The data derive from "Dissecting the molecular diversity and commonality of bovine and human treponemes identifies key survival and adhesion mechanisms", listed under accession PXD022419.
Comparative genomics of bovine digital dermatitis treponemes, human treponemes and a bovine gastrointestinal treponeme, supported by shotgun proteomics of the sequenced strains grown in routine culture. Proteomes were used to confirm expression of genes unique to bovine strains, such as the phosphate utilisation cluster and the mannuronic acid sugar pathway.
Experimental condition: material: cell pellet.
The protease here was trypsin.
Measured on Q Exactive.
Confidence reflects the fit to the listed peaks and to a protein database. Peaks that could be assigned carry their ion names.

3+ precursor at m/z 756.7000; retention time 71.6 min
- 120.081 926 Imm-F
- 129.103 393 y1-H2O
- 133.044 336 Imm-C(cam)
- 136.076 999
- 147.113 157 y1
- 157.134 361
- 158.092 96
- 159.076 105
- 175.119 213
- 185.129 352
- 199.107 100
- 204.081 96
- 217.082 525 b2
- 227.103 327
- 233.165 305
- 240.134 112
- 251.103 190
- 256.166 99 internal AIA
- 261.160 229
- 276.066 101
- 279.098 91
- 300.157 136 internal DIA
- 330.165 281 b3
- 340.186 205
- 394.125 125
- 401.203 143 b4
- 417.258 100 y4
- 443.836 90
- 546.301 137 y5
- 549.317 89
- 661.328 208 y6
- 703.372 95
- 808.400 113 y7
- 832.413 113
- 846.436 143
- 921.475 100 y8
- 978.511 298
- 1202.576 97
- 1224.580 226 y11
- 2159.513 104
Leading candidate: TDIAIALDC[+57.0215]ASSELFDEGGRK
Probability: 99%
Modified residues: carbamidomethylation on C9; Calculated mass: 2267.0740 Da; Error: +1.8 ppm; From protein: Enolase (eno, A0AA87NK67); Location: 234-254; Stretches of unproven order: T1-D2, I5-A10, S11-E13, G18-R20